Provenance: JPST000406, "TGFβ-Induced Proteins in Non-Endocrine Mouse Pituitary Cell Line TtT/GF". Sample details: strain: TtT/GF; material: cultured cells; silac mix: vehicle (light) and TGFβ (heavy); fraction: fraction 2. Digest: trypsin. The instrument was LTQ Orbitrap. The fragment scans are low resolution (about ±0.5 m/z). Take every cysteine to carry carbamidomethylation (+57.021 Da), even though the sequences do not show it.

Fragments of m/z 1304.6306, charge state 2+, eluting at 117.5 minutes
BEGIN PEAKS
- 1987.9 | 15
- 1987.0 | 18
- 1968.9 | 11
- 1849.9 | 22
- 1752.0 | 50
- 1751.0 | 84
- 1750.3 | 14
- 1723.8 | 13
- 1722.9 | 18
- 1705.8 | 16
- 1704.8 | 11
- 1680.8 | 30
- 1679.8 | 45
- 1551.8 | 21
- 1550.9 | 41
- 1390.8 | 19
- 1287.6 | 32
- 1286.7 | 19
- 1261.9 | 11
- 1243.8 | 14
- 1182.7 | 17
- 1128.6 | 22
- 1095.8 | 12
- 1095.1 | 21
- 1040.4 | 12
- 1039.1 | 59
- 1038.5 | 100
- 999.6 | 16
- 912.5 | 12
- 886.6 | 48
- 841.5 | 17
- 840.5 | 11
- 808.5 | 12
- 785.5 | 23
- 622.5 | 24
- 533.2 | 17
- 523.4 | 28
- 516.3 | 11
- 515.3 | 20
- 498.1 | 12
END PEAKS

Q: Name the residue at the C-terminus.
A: It is lysine (K).

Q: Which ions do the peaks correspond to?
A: 523.4 is y4 | 622.5 is y5 | 785.5 is y6 | 886.6 is y7 | 999.6 is y8 | 1128.6 is y9 | 1243.8 is y10 | 1390.8 is y11 | 1550.9 is y12 | 1679.8 is y13 | 1751.0 is y14 | 1849.9 is y15 | 1038.5 is y17++ | 1095.1 is y18++ | 533.2 is b5 | 1722.9 is b15 | 1987.0 is b17 | 515.3 is b5-H2O | 840.5 is b8-H2O | 841.5 is b8-NH3 | 912.5 is b9-NH3 | 1040.4 is b10-H2O | 1704.8 is b15-H2O | 1705.8 is b15-NH3 | 1968.9 is b17-H2O | 1551.8 is y12 M+1 | 1680.8 is y13 M+1 | 1723.8 is b15 M+1 | 1752.0 is y14 M+1 | 1987.9 is b17 M+1

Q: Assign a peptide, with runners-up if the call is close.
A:
#1 GNFTLPEVAECFDEITYVELQK(+6.02) (confidence 99%)

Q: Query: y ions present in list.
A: y4, y5, y6, y7, y8, y9, y10, y11, y12, y13, y14, y15, y17 and y18.